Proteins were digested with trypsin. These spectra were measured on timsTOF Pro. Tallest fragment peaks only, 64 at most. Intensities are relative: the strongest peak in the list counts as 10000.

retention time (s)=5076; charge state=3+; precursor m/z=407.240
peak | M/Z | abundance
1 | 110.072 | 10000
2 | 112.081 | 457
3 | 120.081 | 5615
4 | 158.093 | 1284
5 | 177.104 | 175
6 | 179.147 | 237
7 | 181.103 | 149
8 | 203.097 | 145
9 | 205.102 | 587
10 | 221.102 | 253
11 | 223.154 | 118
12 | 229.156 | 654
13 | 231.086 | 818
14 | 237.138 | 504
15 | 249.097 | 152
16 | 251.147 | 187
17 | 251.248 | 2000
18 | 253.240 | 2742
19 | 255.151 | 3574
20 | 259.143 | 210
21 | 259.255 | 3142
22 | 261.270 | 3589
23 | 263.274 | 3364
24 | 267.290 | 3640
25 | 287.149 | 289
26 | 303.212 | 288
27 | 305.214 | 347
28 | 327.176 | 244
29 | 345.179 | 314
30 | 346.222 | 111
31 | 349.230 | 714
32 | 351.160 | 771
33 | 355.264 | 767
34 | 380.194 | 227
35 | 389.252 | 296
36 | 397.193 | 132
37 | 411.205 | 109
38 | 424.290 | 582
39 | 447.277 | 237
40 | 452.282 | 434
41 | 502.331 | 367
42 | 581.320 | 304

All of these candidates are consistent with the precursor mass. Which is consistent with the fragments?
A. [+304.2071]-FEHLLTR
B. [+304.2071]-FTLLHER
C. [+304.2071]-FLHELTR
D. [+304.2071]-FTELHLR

Option A: [+304.2071]-FEHLLTR. Matched b and y ion counts: 4 for A, 1 for B, 2 for C and 1 for D.

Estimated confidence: good, 95%
Assigned peaks:
| m/z | ion |
|---|---|
| 389.252 | y3 |
| 502.331 | y4 |
| 452.282 | b1 |
| 581.320 | b2 |
| 158.093 | y1-NH3 |
| 259.143 | y2-NH3 |
| 424.290 | a1 |
| 380.194 | internal EHL |
| 110.072 | immonium H |
| 120.081 | immonium F |
| 305.214 | tag ion |